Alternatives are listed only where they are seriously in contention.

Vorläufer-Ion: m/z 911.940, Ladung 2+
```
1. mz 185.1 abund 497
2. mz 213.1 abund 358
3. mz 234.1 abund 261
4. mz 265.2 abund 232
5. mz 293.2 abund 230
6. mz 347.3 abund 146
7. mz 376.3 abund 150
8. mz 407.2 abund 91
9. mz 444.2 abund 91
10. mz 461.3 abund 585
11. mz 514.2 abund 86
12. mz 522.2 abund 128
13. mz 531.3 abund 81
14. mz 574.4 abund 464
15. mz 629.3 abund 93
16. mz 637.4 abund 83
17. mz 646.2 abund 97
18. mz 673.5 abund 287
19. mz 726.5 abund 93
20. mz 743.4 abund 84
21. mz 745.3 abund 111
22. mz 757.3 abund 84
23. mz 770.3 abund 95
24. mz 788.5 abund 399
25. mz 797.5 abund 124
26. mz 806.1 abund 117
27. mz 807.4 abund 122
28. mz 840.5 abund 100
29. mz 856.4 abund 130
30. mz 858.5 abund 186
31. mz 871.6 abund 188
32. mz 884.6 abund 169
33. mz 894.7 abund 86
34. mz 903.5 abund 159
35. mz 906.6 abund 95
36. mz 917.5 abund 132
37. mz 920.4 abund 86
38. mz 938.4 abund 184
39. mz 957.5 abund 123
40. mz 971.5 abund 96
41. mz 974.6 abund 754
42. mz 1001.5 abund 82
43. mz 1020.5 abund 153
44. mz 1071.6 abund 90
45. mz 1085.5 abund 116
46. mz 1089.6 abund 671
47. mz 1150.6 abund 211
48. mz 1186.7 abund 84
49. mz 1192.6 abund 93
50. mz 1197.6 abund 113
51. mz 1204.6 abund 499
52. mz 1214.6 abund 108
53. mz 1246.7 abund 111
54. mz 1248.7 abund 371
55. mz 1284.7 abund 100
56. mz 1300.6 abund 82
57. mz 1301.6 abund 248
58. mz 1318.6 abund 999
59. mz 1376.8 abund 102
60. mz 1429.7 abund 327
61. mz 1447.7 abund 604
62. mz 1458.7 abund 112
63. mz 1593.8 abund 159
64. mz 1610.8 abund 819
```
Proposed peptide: VIYENDDGEDVINLSK 99%
Mods: none; Calculated monoisotopic mass: 1821.8632 Da; Explained intensity: 64%; Cleavages seen: 13 of 15; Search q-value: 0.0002; Precursor neutral mass: 1821.865 Da; Residues the ladder does not order: V1-I2, S15-K16
Ion assignments: {"185.1": "a_2", "213.1": "b_2", "234.1": "y_2", "347.3": "y_3", "376.3": "b_3", "444.2": "y_4-17", "461.3": "y_4", "574.4": "y_5", "673.5": "y_6", "788.5": "y_7", "806.1": "y_14^2", "906.6": "b_8", "917.5": "y_8", "957.5": "y_9-17", "974.6": "y_9", "1071.6": "y_10-18", "1089.6": "y_10", "1150.6": "b_10", "1204.6": "y_11", "1300.6": "y_12-18", "1301.6": "y_12-17", "1318.6": "y_12", "1447.7": "y_13", "1458.7": "b_13-18", "1593.8": "y_14-17", "1610.8": "y_14"}

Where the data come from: Proteins were cut into peptides with trypsin. Spectra were acquired on Orbitrap Fusion Lumos. MS2 resolution: low (0.5 m/z tolerance).